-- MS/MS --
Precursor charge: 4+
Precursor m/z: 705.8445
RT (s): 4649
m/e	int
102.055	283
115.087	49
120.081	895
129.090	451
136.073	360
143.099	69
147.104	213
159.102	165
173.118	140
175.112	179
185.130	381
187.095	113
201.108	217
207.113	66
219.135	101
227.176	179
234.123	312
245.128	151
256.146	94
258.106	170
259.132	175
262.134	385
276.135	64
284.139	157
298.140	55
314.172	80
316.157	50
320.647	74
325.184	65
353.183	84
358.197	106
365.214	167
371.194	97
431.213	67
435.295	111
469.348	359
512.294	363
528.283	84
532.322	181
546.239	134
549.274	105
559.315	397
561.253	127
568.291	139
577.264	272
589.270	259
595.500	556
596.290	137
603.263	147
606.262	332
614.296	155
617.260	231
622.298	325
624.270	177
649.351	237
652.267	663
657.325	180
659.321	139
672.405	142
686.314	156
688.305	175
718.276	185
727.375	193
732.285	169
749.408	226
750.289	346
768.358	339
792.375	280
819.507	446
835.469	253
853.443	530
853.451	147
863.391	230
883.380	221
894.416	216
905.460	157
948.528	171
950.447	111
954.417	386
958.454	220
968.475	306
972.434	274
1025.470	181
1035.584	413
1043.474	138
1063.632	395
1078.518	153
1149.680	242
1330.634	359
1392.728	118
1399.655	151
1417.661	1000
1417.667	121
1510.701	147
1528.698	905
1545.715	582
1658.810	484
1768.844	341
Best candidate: LAEYDSLLEQLQSSFQDGFHHLSR
How sure: 0.99
Could also be: none
Molecular formula: C125H186N34O41 | Precursor error: -0.9 ppm | Explained intensity: 38% | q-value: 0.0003 | Precursor neutral mass: 2819.349 Da | Order taken from the database: L1-A2, Y4-L7, F15-Q16, G18-F19, H21-R24
Interpreted peaks:
immonium E: 102.055
immonium F: 120.081
immonium Y: 136.073
b2: 185.130
y2-NH3: 245.128
b3: 314.172
y5^2: 325.184
int. LEQ-H2O: 353.183
int. LEQ: 371.194
y4: 512.294
y15^3: 596.290
y10^2: 622.298
y5: 649.351
b7: 792.375
y7: 853.443
b8: 905.460
y8-H2O: 950.447
y16^2: 958.454
y8: 968.475
y9-H2O: 1078.518
y11: 1330.634
y12-H2O: 1399.655
y12: 1417.661
y13-NH3: 1528.698
y13: 1545.715
y14: 1658.810
y15-H2O: 1768.844

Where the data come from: Proteins were cut into peptides with trypsin.